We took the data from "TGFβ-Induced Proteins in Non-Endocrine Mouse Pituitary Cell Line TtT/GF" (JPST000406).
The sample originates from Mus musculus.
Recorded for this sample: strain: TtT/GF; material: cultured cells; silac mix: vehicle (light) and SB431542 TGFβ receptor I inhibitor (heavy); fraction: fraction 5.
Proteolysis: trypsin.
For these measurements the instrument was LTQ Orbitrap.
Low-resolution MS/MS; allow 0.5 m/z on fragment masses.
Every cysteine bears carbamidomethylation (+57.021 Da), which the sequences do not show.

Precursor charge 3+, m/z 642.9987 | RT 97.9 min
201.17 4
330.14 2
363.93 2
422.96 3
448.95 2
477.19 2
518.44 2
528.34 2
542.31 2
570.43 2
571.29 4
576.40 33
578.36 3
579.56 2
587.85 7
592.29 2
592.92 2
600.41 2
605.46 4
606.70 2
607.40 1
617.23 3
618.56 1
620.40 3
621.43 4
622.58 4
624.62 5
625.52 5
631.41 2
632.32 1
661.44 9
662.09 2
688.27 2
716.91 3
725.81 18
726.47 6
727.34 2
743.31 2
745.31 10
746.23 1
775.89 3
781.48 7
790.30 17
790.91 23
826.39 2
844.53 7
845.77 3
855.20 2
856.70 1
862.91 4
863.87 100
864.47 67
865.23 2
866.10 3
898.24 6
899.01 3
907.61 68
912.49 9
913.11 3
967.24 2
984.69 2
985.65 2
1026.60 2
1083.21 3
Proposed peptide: ISFEEFCAVVGGLDIHK(+6.02) [99%]
Modified residues: a heavy SILAC label on K17 | Chemical formula: C81[13C]6H133N21O26S | Monoisotopic mass: 1925.9653 Da | Precursor mass error: +4.7 ppm | Share of listed intensity explained: 56% | Bond coverage: 10 of 16 | Source protein: Calcineurin subunit B type 1 (Ppp3r1, Q63810) | Position in protein: 148-164 | Measured neutral mass: 1925.974 Da | Stretches of unproven order: C7-V9, L13-K17
Peak labels:
  201.17 b2
  422.96 y8^2+
  576.40 y15^3+
  587.85 y11^2+
  620.40 b11^2+
  631.41 y5
  661.44 y12^2+
  725.81 y13^2+
  745.31 y7
  746.23 y7 13C
  790.30 y14^2+
  844.53 y8
  863.87 y15^2+
  907.61 y16^2+